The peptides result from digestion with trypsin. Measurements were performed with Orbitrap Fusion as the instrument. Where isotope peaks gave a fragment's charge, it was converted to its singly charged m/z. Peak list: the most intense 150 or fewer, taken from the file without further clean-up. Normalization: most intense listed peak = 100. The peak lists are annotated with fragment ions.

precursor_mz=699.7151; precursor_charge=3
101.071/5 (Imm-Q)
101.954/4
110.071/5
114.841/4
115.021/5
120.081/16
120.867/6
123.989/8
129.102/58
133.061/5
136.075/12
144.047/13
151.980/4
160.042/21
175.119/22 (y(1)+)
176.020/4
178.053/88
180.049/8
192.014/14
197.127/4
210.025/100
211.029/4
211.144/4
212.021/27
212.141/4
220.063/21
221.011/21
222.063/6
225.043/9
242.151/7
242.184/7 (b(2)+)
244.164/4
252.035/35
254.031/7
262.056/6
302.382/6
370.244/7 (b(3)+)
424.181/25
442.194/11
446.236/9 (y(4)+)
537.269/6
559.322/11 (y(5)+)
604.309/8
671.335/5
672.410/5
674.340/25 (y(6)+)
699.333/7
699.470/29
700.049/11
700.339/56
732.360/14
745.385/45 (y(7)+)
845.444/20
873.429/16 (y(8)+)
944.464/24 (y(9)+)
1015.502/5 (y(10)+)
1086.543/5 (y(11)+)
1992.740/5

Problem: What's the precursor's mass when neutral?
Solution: Mass (neutral) 2096.123 Da, computed as (m/z − 1.00728) × 3.

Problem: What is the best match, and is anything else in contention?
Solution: KLQLDGKLDAAAQADLAAER
P(correct): 0.99
Other candidates: none

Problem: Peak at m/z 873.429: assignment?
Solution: The m/z 873.429 peak is y(8)+, meaning the last 8 residues (QADLAAER), charge 1+.

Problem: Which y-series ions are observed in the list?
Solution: y1, y4, y5, y6, y7, y8, y9, y10 and y11.

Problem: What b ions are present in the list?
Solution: b2 and b3.

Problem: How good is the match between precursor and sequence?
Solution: The expected m/z is 699.7148, making the error +0.4 ppm.